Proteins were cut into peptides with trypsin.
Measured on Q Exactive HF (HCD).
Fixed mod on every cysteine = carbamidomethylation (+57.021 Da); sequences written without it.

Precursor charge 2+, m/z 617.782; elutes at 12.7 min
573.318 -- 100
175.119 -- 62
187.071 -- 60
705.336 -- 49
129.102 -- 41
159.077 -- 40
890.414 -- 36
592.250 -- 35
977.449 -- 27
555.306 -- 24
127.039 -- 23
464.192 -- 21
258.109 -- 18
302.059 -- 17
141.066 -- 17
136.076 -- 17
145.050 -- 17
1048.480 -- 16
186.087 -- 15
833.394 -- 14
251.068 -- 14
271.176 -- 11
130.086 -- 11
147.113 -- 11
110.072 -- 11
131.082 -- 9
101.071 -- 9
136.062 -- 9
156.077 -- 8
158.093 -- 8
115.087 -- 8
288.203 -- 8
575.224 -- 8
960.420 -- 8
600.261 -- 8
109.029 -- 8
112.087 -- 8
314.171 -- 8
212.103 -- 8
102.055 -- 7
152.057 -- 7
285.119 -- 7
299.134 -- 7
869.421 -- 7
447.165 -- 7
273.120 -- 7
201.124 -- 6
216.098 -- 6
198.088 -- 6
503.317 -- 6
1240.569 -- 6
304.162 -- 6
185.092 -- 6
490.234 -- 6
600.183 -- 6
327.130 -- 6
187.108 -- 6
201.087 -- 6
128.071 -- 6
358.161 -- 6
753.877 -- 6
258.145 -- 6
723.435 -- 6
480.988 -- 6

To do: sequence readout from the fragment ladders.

Given a precursor m/z of 617.782 and a charge of 2+, the neutral mass equals 1233.549 Da.

From a start of water plus a proton (19.018), the y ions read from the C-terminal end:
y1 175.119: +156.101 = R
y2 304.162: +129.043 = E
y3 464.192: +160.030 = C(+57.02)
y4 592.250: +128.058 = Q
y5 705.336: +113.086 = L/I
y6 833.394: +128.058 = Q
y7 890.414: +57.020 = G
y8 977.449: +87.035 = S
y9 1048.480: +71.031 = A
Spacing between the final y ion and MH+: 186.08 = perhaps W, or A + D, or E + G (order unknown)

Series: b; read from: N-terminus; start: a proton (1.007):
b? 187.071: +186.064 = perhaps W, or A + D, or E + G (order unknown)
b? 258.109: +71.038 = A

Sequence with mass gaps: [186.064 Da]ASGQLQCER. L stands for leucine or isoleucine, which have the same mass.

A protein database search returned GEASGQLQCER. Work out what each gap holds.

GE accounts for the 186.064 gap (calc. 186.064).
The peptide's calculated mass is 1233.541 Da.

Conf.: high, 99%
Fragment assignments: y1 at 175.119, y2 at 304.162, y3 at 464.192, y4 at 592.250, y5 at 705.336, y6 at 833.394, y7 at 890.414, y8 at 977.449, y9 at 1048.480, b2 at 187.071, b3 at 258.109, y1-NH3 at 158.093, y3-NH3 at 447.165, y4-NH3 at 575.224, y8-NH3 at 960.420, b4-H2O at 327.130, a2 at 159.077, GQ internal at 186.087, ASG-H2O internal at 198.088, EA internal at 201.087, ASG internal at 216.098, SGQ internal at 273.120, immonium Q at 101.071, immonium E at 102.055, immonium R-NH3 at 112.087